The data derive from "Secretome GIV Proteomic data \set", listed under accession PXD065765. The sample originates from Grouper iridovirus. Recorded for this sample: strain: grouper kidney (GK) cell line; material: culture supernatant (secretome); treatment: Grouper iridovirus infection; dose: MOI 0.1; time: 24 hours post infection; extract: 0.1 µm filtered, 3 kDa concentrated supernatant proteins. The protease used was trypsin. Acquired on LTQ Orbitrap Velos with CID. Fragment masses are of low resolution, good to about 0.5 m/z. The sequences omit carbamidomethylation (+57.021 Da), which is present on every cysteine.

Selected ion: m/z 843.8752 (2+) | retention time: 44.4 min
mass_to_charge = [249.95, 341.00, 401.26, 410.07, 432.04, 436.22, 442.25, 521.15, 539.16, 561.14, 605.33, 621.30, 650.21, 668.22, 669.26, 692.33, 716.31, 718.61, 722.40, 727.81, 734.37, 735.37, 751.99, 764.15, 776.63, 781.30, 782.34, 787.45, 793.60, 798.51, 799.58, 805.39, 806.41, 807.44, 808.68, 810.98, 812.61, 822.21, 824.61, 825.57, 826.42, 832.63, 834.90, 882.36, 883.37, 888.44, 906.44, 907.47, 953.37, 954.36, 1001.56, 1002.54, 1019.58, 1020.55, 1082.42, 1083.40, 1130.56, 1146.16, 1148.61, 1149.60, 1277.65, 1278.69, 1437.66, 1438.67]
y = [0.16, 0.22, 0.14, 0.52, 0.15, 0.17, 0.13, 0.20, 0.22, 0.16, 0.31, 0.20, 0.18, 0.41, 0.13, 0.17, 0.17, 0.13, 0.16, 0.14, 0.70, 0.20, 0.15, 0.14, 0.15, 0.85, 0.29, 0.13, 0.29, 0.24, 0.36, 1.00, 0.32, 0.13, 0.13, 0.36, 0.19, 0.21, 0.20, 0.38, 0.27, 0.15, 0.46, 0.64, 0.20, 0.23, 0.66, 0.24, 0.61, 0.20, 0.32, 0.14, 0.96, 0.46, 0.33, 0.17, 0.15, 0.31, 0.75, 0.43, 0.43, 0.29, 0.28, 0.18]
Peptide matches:
1. LAKEYEATLEECCA, 99%
Modified residues: only the fixed ones
Share of listed intensity explained: 75%
Bonds covered: 11 of 13
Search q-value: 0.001
Source protein: Albumin (ALB, P02769)
Residues: 372-385
Measured neutral mass: 1685.736 Da
Explained peaks: {"y2": 249.95, "y3": 410.07, "y4": 539.16, "y5": 668.22, "y6": 781.30, "y7": 882.36, "y8": 953.37, "y9": 1082.42, "y12^2": 751.99, "b4": 442.25, "b5": 605.33, "b6": 734.37, "b7": 805.39, "b8": 906.44, "b9": 1019.58, "b10": 1148.61, "b11": 1277.65, "b12": 1437.66, "b13^2": 799.58, "y4-H2O": 521.15, "y5-H2O": 650.21, "b6-H2O": 716.31, "b8-H2O": 888.44, "b9-H2O": 1001.56, "b10-H2O": 1130.56, "b7-H2O or y13^2": 787.45, "precursor-H2O^2": 834.90, "y5 isotope": 669.26, "b6 isotope": 735.37, "y6 isotope": 782.34, "b7 isotope": 806.41, "y7 isotope": 883.37, "b8 isotope": 907.47, "y8 isotope": 954.36, "b9 isotope": 1020.55, "y9 isotope": 1083.40, "b10 isotope": 1149.60, "b11 isotope": 1278.69, "b12 isotope": 1438.67}